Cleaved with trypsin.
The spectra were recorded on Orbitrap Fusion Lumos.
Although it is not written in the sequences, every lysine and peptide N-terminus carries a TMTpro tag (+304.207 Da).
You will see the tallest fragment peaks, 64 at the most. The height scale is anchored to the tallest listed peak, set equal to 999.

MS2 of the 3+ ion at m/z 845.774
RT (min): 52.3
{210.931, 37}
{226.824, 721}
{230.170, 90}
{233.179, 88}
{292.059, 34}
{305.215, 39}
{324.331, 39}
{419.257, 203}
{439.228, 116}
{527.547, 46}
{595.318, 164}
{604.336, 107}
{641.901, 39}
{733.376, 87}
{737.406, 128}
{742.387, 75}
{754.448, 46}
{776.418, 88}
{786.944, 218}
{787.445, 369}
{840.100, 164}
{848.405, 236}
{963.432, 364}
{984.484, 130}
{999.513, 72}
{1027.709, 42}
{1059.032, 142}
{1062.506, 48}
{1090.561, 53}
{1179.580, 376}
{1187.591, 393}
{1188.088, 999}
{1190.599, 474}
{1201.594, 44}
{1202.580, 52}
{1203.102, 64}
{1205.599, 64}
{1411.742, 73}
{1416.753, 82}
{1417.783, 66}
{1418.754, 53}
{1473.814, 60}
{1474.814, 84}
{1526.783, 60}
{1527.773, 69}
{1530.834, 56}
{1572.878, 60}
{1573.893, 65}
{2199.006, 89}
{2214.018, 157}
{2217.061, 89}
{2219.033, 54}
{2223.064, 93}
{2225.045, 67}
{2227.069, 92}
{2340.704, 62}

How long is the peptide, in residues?
Length: 17 residues.

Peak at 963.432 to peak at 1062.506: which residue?
Gap of 99.074 observed, consistent with residue mass 99.068 for valine (V).

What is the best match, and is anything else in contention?
NGQEDDVGKNQFGVTYR 0.99

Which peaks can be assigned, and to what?
439.228 [y3], 595.318 [y5], 742.387 [y6], 984.484 [y8], 1473.814 [y10], 737.406 [y10++], 1572.878 [y11], 786.944 [y11++], 1059.032 [y16++], 419.257 [b1], 604.336 [b3], 733.376 [b4], 848.405 [b5], 963.432 [b6], 1062.506 [b7], 776.418 [b9++], 999.513 [b13++], 1090.561 [b15-H2O++], 840.100 [parent-NH3+++], 305.215 [intact tag], 787.445 [y11++ iso1], 1474.814 [y10 iso1], 1573.893 [y11 iso1]

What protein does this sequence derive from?
Outer membrane protein beta-barrel domain-containing protein (Bd1100, Q6MNX7), residues 69 to 85.

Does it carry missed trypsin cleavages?
1 in total, after K9.